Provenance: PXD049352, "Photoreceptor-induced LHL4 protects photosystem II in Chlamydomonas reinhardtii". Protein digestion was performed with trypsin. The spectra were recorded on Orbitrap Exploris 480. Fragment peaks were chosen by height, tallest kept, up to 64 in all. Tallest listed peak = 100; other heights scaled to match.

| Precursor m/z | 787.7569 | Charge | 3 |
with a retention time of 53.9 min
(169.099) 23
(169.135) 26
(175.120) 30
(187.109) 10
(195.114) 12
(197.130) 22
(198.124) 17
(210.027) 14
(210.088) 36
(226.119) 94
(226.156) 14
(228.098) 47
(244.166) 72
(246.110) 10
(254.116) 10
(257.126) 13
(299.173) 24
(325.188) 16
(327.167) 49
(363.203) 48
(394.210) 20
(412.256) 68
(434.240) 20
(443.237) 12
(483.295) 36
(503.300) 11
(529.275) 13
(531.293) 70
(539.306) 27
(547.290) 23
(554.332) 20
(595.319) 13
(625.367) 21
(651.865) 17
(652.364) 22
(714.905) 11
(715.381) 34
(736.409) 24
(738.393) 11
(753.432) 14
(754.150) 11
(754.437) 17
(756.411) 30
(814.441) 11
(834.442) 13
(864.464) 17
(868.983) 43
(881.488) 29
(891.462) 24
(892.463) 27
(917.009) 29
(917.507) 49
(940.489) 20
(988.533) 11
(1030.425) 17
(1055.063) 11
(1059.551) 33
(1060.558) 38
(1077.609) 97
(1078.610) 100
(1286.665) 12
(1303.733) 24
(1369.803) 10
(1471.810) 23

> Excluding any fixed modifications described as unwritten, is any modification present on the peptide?
No reportable modification.

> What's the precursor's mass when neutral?
The value is 2360.249 Da, the product of (m/z − 1.00728) and 3.

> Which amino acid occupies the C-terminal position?
K (lysine).

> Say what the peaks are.
y2+ +PK (244.166) | y4+ +PA (412.256) | y5+ +A (483.295) | y6+ +A (554.332) | y7+ +A (625.367) | y8+ +Q (753.432) | y9+ +Q (881.488) | y11+ +PV (1077.609) | y11++ (539.306) | y13++ +PQ (651.865) | y19++ (917.009) | b3+ +ASS (246.110) | b10+ (891.462) | b12+ +PA (1059.551) | y2-H2O+ (226.156) | y8-NH3+ (736.409) | y9-NH3+ (864.464) | b3-H2O+ (228.098) | b4-H2O+ (327.167) | internal-QPV (325.188) | internal-PPPA (363.203) | internal-PAPQ (394.210) | internal-PPAPA (434.240) | internal-PPPAPA (531.293) | internal-PSPPPA (547.290) | internal-PVQQAA (595.319) | y13++ isotope (652.364) | b10+ isotope (892.463) | y19++ isotope (917.507) | b12+ isotope (1060.558) | y11+ isotope (1078.610)

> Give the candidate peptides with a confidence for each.
- ASSVPSPPPAPAPQPVQQAAAPAPK [0.99]

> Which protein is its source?
Gliding motility related CaM kinase (CHLRE_16g665364v5, Q6V8K6), residues 17 to 41.

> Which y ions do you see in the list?
y2, y4, y5, y6, y7, y8, y9, y11, y13 and y19.

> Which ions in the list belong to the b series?
b3, b10 and b12.